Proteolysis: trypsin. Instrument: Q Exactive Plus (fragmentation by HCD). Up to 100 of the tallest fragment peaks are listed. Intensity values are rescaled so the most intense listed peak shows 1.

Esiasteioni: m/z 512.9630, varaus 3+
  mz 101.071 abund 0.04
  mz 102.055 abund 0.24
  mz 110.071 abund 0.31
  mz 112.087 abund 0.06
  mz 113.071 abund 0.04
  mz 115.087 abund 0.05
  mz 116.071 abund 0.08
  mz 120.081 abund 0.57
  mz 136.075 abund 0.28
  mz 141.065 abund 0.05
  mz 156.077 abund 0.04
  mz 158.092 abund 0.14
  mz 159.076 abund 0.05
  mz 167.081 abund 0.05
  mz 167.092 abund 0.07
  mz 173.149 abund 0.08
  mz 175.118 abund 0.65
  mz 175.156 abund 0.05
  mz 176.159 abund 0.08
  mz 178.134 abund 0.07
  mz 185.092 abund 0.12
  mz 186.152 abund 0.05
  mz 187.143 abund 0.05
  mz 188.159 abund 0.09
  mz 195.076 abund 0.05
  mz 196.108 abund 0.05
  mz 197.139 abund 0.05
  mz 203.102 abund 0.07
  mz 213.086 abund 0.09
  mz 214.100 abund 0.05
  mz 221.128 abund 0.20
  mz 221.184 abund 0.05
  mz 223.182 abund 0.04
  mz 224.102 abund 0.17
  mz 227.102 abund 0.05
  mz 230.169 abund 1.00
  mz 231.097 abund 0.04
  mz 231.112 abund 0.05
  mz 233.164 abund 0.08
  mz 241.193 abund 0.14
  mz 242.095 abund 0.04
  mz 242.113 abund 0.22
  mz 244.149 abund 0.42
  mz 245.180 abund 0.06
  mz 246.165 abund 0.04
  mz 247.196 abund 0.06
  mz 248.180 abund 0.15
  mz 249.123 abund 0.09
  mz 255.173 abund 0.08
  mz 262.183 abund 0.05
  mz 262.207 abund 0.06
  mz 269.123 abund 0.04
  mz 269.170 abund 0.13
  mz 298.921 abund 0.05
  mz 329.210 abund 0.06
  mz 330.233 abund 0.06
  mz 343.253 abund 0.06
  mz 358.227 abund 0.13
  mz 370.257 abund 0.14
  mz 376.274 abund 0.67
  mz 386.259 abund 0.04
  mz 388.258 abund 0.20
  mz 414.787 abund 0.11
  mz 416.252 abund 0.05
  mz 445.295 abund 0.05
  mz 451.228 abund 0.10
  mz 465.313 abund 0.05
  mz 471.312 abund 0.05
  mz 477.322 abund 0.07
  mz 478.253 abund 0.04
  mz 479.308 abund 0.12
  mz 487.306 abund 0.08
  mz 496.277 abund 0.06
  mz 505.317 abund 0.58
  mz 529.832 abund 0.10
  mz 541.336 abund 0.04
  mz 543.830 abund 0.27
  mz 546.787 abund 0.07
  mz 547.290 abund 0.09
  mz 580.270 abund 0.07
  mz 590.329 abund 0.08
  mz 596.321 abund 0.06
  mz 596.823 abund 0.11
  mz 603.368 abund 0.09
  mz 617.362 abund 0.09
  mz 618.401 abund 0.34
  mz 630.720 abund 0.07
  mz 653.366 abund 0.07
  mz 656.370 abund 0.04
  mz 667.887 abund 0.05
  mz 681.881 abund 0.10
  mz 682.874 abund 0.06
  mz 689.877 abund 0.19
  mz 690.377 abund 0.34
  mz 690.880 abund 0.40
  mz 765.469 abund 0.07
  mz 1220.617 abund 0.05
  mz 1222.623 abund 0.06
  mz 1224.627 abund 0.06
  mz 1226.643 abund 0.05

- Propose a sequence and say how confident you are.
  * [TMT6plex]-QLK[TMT6plex]EEFER | firm, 99%

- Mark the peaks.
  - imm(Q), 101.071
- imm(E), 102.055
- imm(R-NH3), 112.087
- imm(F), 120.081
- y1-NH3, 158.092
- y1, 175.118
- tag ion, 230.169
- a1, 330.233
- b1, 358.227
- b3^2, 414.787
- y3, 451.228
- b2, 471.312
- b4^2, 479.308
- b5^2, 543.830
- y4, 580.270
- y7^2, 590.329
- b6^2, 617.362
- b7^2, 681.881

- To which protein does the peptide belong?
  GRIP and coiled-coil domain-containing protein 1 (Gcc1, Q9D4H2), residues 487 to 494.

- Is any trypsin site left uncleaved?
  1, C-terminal to K3.